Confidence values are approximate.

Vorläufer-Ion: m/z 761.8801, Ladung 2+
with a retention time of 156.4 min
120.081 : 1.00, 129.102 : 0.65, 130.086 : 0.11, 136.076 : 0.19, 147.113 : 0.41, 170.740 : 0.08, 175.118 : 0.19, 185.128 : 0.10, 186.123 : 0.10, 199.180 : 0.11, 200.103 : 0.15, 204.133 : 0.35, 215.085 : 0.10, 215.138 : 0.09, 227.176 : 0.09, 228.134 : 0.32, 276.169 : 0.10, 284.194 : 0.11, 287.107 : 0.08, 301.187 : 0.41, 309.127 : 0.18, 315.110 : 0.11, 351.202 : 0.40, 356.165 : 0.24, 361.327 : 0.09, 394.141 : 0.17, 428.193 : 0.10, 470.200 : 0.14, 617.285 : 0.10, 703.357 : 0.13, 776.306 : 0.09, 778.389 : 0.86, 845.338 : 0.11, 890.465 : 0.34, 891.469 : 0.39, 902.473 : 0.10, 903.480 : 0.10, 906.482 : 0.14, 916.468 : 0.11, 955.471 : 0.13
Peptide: C(pyrocam)VLNFKPC(cam)GLFGK (medium)
Precursor neutral mass: 1521.746 Da
Fragment assignments: F immonium 120.081, y7 778.389, y1-H2O 129.102, y1 147.113, y3 351.202, y2 204.133, int(LN) 228.134, b3 356.165, b4 470.200, y8 906.482, y1-NH3 130.086, int(PC(cam)G) 315.110, a2 215.085, int(FK) 276.169, int(PC(cam)GL) 428.193, y2-H2O 186.123

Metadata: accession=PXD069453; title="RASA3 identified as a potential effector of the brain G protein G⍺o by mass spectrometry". Sample species: Mus musculus. Sample conditions: material: whole brain lysate immunoprecipitate; treatment: anti-Gαo IP, GDP; dose: 100 µM nucleotide; extract: gel plug in-gel tryptic digest. Proteins were subjected to digestion with trypsin. The fragmentation method was HCD, and the measurements were made on Q Exactive Plus.